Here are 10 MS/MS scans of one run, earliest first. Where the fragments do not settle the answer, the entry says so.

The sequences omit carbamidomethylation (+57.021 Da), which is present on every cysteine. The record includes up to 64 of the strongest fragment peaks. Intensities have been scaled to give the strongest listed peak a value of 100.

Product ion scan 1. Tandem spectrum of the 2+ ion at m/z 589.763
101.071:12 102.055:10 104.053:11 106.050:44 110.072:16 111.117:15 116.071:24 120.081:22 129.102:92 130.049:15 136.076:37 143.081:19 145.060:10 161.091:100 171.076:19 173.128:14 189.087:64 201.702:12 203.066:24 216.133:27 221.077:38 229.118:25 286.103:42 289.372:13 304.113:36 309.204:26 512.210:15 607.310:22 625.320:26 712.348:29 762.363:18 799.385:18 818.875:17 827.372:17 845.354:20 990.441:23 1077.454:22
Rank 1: TSDYSKYLDS, 0.99
Mods: none; Calculated monoisotopic mass: 1177.5139 Da; Backbone bonds with an ion: 8 of 9
Interpreted peaks:
106.050  y1
221.077  y2
625.320  y5
712.348  y6
990.441  y8
1077.454  y9
189.087  b2
304.113  b3
845.354  b7
203.066  y2-H2O
607.310  y5-H2O
171.076  b2-H2O
286.103  b3-H2O
161.091  a2
216.133  int(SK)
229.118  int(LD)
136.076  imm Y

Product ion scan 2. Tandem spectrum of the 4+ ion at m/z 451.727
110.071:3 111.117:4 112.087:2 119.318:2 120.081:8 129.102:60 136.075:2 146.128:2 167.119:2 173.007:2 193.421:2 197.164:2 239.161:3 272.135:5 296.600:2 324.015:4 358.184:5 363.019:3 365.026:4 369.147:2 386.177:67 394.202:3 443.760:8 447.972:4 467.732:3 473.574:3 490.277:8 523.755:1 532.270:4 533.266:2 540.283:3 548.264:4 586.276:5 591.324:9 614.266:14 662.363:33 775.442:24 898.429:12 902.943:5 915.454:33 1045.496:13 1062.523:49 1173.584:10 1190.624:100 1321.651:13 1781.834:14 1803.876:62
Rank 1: RDNPMKFPCQRRAQ, 0.90
Mods: only the fixed ones; Calculated monoisotopic mass: 1802.8781 Da; Backbone bonds with an ion: 6 of 13
Interpreted peaks:
915.454  y7
1062.523  y8
1190.624  y9
1321.651  y10
473.574  y11 3+
272.135  b2
386.177  b3
614.266  b5
898.429  y7-NH3
1045.496  y8-NH3
1173.584  y9-NH3
369.147  b3-NH3
358.184  a3
586.276  a5
1803.876  precursor
112.087  imm R-NH3
120.081  imm F

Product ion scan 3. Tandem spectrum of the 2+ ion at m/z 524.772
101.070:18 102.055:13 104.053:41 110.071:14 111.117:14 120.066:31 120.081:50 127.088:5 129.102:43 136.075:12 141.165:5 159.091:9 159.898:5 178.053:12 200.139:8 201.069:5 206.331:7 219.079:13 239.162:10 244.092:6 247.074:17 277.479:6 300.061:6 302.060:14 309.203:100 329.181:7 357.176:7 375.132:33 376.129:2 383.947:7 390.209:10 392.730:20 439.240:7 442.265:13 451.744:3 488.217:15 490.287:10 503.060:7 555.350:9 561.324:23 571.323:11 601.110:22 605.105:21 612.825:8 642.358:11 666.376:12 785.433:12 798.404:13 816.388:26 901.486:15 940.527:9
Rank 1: MDQLAKELT, 0.95
Mods: none; Calculated monoisotopic mass: 1047.5270 Da; Backbone bonds with an ion: 6 of 8
Interpreted peaks:
120.066  y1
490.287  y4
561.324  y5
247.074  b2
375.132  b3
488.217  b4
816.388  b7
102.055  y1-H2O
785.433  y7-NH3
392.730  y7-H2O 2+
219.079  a2
329.181  int(AKE)
357.176  int(DQL)
442.265  int(LAKE)
101.070  imm Q
104.053  imm M

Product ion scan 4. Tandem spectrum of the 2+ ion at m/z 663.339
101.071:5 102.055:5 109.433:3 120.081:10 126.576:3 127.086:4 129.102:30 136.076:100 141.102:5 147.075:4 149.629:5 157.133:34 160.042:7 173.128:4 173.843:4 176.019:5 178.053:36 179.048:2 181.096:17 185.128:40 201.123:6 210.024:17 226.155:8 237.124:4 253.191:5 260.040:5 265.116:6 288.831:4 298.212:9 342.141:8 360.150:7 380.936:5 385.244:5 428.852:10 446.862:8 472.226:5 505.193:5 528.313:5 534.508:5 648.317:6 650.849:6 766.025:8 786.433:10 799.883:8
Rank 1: AILSSTNVGSNTY-[Amidated], 0.80
Interpreted peaks:
181.096  y1
185.128  b2
298.212  b3
385.244  b4
786.433  b8
157.133  a2
173.128  int(LS-CO)
201.123  int(LS)
360.150  int(GSNT)
136.076  imm Y

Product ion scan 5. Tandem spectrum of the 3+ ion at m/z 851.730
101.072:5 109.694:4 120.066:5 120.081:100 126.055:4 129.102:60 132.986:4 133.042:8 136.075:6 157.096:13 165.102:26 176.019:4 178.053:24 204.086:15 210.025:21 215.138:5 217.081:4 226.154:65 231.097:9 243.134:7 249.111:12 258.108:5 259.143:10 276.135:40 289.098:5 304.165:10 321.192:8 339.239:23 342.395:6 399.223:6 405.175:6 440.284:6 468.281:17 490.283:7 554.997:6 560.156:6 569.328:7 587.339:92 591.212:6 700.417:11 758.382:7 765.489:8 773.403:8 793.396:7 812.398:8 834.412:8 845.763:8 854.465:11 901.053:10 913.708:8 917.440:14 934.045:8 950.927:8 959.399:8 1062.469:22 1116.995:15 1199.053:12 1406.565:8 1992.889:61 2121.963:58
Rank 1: GVFQECCQAEDKGACLLPKIET, 0.90
Mods: only the fixed ones; Calculated monoisotopic mass: 2552.1709 Da; Backbone bonds with an ion: 9 of 21
Interpreted peaks:
120.066  y1
249.111  y2
490.283  y4
587.339  y5
700.417  y6
1992.889  y17
2121.963  y18
1199.053  y20 2+
157.096  b2
304.165  b3
231.097  y2-H2O
569.328  y5-H2O
1116.995  y19-NH3 2+
129.102  a2
215.138  int(IE-CO)
226.154  int(PK)
243.134  int(IE)
258.108  int(QE)
276.135  int(FQ)
289.098  int(CQ)
339.239  int(LPK)
405.175  int(FQE)
468.281  int(PKIE)
101.072  imm Q
120.081  imm F
133.042  imm C(cam)

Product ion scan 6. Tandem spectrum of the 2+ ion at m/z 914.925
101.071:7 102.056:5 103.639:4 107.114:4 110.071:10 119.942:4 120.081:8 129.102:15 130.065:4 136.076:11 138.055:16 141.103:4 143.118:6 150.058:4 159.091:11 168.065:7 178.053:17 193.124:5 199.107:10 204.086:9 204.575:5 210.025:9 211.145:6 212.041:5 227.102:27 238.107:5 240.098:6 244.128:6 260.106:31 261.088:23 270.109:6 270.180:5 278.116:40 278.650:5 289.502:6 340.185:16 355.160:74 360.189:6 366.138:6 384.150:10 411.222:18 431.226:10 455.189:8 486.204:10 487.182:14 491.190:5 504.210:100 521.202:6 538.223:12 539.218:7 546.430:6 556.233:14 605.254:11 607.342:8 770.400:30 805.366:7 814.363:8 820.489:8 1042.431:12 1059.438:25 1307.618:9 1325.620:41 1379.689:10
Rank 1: APLEPVYPGDNATPEQM, 0.90
Mods: none; Calculated monoisotopic mass: 1827.8349 Da; Backbone bonds with an ion: 7 of 16
Interpreted peaks:
150.058  y1
278.116  y2
504.210  y4
605.254  y5
1059.438  y10
411.222  b4
607.342  b6
770.400  b7
1325.620  b13
260.106  y2-H2O
261.088  y2-NH3
486.204  y4-H2O
487.182  y4-NH3
1307.618  b13-H2O
141.103  a2
199.107  int(TP)
211.145  int(PL)
227.102  int(EP)
270.109  int(PGD)
340.185  int(PLE)
355.160  int(PEQ)
360.189  int(PVY)
384.150  int(PGDN)
455.189  int(PGDNA)
556.233  int(PGDNAT)
101.071  imm Q
102.056  imm E
136.076  imm Y

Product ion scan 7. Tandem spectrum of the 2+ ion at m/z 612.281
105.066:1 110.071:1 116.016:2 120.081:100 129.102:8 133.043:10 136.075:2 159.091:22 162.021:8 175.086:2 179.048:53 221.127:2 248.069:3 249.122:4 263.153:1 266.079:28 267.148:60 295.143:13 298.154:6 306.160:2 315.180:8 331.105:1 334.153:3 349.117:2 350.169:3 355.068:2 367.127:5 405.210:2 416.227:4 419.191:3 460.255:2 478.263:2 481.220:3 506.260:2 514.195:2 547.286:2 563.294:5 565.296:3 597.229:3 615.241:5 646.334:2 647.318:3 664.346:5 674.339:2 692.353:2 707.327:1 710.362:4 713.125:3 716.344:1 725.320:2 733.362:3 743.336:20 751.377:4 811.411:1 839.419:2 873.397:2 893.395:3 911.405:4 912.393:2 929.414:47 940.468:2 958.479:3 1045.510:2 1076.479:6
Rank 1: FFWKTFTSC, 0.99
Mods: only the fixed ones; Calculated monoisotopic mass: 1222.5481 Da; Backbone bonds with an ion: 8 of 8
Interpreted peaks:
179.048  y1
266.079  y2
367.127  y3
514.195  y4
615.241  y5
743.336  y6
929.414  y7
1076.479  y8
295.143  b2
481.220  b3
710.362  b5
958.479  b7
1045.510  b8
248.069  y2-H2O
349.117  y3-H2O
597.229  y5-H2O
725.320  y6-H2O
911.405  y7-H2O
912.393  y7-NH3
692.353  b5-H2O
839.419  b6-H2O
940.468  b7-H2O
267.148  a2
221.127  int(TF-CO)
249.122  int(TF)
306.160  int(FW-CO)
315.180  int(WK)
334.153  int(FW)
350.169  int(TFT)
416.227  int(WKT)
478.263  int(KTFT)
563.294  int(FWKT)
120.081  imm F
133.043  imm C(cam)
159.091  imm W

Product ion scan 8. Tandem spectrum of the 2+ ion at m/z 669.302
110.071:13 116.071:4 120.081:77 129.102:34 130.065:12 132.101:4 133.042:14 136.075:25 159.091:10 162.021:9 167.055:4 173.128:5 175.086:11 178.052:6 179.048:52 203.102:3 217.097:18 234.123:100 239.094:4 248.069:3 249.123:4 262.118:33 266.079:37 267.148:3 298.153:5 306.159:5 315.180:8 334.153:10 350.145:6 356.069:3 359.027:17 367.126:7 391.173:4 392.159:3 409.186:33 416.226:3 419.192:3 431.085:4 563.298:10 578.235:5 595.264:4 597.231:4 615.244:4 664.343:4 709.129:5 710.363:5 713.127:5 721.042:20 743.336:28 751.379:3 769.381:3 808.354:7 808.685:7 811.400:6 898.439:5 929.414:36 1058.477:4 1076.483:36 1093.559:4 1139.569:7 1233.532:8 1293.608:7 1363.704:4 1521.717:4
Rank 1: NFFWKTFTSC, 0.98
Mods: only the fixed ones; Calculated monoisotopic mass: 1336.5910 Da; Backbone bonds with an ion: 7 of 9
Interpreted peaks:
179.048  y1
266.079  y2
367.126  y3
615.244  y5
743.336  y6
929.414  y7
1076.483  y8
262.118  b2
409.186  b3
595.264  b4
248.069  y2-H2O
597.231  y5-H2O
1058.477  y8-H2O
391.173  b3-H2O
392.159  b3-NH3
578.235  b4-NH3
234.123  a2
249.123  int(TF)
306.159  int(FW-CO)
315.180  int(WK)
334.153  int(FW)
416.226  int(WKT)
563.298  int(FWKT)
120.081  imm F
133.042  imm C(cam)
159.091  imm W

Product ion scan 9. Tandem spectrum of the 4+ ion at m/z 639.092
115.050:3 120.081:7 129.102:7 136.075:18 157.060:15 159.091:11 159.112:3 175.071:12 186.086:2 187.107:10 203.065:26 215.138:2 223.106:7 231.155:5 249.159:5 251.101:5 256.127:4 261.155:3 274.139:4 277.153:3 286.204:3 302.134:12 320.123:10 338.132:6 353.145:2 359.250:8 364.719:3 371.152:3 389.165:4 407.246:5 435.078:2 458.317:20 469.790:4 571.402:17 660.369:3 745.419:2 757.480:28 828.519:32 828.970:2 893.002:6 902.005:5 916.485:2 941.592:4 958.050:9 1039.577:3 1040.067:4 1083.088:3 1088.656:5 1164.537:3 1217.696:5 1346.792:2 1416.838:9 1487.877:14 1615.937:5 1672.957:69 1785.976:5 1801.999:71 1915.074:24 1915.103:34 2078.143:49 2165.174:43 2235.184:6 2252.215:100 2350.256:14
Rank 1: SDVSSYLEGQAAKEFIAWLVKGR-[Amidated], 0.99
Mods: amidation on the C-terminus; Calculated monoisotopic mass: 2552.3387 Da; Backbone bonds with an ion: 17 of 22
Interpreted peaks:
231.155  y2
359.250  y3
458.317  y4
571.402  y5
286.204  y5 2+
757.480  y6
828.519  y7
941.592  y8
1416.838  y12
1487.877  y13
1615.937  y14
1672.957  y15
1801.999  y16
958.050  y17 2+
2078.143  y18
1039.577  y18 2+
2165.174  y19
1083.088  y19 2+
2252.215  y20
203.065  b2
302.134  b3
389.165  b4
2235.184  y20-NH3
371.152  b4-H2O
175.071  a2
274.139  a3
159.112  int(VS-CO)
186.086  int(GQ)
187.107  int(VS)
223.106  int(SY-CO)
249.159  int(YL-CO)
251.101  int(SY)
277.153  int(YL)
320.123  int(SSY-H2O)
338.132  int(SSY)
120.081  imm F
136.075  imm Y
159.091  imm W

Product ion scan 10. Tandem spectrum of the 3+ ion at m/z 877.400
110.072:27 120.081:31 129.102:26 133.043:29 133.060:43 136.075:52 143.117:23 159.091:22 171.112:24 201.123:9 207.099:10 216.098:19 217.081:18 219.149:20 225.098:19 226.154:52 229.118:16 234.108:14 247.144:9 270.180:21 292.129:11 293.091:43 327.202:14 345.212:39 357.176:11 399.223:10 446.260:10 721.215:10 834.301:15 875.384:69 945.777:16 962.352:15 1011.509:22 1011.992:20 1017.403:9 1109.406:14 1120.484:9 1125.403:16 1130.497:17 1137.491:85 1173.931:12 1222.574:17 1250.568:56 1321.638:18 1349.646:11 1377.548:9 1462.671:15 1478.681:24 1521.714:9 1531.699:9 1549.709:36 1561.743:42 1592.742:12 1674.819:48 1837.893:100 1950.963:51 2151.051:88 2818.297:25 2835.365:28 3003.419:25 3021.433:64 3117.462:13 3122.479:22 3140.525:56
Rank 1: unassigned

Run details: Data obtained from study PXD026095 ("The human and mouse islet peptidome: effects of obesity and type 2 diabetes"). The study's record names Homo sapiens and Mus musculus. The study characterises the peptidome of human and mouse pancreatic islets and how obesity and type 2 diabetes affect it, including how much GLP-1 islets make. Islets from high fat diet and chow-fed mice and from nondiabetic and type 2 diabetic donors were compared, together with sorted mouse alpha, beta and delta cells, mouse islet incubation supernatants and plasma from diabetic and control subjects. Undigested sample; no protease applied. Instrument for these spectra: Q Exactive.